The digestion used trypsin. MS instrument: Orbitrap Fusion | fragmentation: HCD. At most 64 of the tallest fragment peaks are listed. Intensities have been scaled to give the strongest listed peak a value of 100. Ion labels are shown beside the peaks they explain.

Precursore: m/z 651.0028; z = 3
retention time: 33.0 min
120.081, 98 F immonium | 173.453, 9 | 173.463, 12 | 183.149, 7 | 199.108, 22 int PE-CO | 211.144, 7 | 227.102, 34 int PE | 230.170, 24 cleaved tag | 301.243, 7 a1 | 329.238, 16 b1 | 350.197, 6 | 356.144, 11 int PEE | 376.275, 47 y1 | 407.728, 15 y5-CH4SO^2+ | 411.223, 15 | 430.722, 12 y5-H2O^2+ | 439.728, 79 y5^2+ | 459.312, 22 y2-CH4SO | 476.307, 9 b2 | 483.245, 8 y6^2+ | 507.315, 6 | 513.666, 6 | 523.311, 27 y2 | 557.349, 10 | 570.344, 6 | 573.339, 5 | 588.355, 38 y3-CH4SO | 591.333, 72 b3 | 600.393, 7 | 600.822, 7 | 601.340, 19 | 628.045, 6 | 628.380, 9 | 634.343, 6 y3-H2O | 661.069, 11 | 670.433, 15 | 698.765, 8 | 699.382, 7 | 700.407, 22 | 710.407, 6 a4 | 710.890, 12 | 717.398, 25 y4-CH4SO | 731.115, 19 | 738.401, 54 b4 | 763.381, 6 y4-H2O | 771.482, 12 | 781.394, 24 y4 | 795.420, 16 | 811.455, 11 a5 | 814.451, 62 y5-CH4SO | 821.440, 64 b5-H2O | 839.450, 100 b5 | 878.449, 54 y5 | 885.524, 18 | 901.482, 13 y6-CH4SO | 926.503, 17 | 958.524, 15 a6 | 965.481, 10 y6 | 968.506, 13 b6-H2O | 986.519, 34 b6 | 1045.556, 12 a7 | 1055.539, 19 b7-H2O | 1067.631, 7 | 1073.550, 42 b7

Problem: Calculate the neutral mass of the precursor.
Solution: The neutral mass is 1949.987 Da, from (m/z − 1.00728) × 3.

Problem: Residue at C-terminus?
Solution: That is lysine (K).

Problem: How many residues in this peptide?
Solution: A total of 12 residues.

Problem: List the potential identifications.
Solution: (tmt)-VFDFTFSPEEM(ox)K(tmt)
Assignment confidence: very high

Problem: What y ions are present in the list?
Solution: y1, y2, y4, y5 and y6.

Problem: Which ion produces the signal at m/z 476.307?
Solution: The signal at m/z 476.307 corresponds to b2, namely the first 2 residues (VF), charge 1+.

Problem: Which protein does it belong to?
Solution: Aldo-keto reductase family 1 member A1 (AKR1A1, P14550), residues 276 to 287.